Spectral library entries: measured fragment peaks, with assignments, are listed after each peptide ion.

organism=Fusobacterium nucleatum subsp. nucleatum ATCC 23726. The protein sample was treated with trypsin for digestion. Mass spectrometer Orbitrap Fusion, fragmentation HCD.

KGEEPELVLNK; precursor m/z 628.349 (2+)
120.0808, 154; 129.1023, 999 = y1-H2O+; 130.0863, 276 = y1-NH3+; 131.0816, 129
136.0757, 128; 141.0659, 66; 147.1129, 480 = y1+; 149.1701, 51
149.1755, 54; 159.0765, 131; 173.4540, 116; 177.1024, 310
186.1241, 61 = b2+; 198.0876, 82; 201.1237, 79; 205.0975, 111
209.0925, 89; 216.1346, 57; 226.1190, 190; 227.1033, 114
228.1348, 55; 234.1452, 290; 244.1297, 186 = y2-NH3+; 260.1433, 55
261.1563, 380 = y2+; 270.1452, 55; 278.1538, 139; 297.1566, 58 = b3-H2O+
315.1676, 50 = b3+; 330.1423, 51; 331.1447, 63; 338.1357, 56
340.1877, 201 = PEL internal; 374.2410, 193 = y3+; 381.1786, 60; 383.2300, 57
397.2094, 268; 411.2611, 57; 418.1405, 52; 426.1998, 60 = b4-H2O+
439.2565, 147 = PELV internal; 444.2104, 130 = b4+; 451.2198, 57; 473.3098, 71 = y4+
510.2940, 107; 597.3263, 306; 670.3081, 119 = b6+; 710.4110, 117
754.3664, 85; 755.3957, 80 = a7+; 783.3915, 304 = b7+; 797.4434, 255
807.4243, 56; 812.4911, 175 = y7+; 854.4639, 70 = a8+; 879.3710, 101
882.4598, 367 = b8+; 908.4806, 65; 922.4526, 64; 978.4387, 59
995.5444, 110 = b9+; 1051.4941, 52; 1097.5592, 48; 1127.6001, 100 = y10+
Confidence in the match: 99%